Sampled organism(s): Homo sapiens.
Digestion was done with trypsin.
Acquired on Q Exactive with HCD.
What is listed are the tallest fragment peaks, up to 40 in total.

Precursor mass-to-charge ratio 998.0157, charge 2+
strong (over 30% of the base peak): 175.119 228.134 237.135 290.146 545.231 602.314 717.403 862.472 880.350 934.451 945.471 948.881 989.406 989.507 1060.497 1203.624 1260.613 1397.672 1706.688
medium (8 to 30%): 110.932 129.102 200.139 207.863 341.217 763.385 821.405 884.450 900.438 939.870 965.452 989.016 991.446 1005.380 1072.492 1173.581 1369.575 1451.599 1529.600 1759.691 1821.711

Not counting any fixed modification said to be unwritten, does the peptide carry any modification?
No, none to report.

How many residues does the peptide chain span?
Residue count: 19.

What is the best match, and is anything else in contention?
NILEKHSLDASQGTATGPR
Estimated probability: 0.99

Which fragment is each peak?
175.119: y1, 200.139: a2, 228.134: b2, 341.217: b3, 717.403: b6-H2O, 763.385: y15++, 884.450: y17++, 945.471: y10, 989.016: precursor-H2O++, 989.507: precursor-NH3++, 1060.497: y11, 1173.581: y12, 1260.613: y13, 1397.672: y14

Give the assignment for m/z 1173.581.
The ion y12 gives the peak at m/z 1173.581; it corresponds to the last 12 residues (LDASQGTATGPR), charge 1+.

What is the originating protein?
Pyruvate dehydrogenase protein X component, mitochondrial (PDHX, O00330), residues 190 to 208.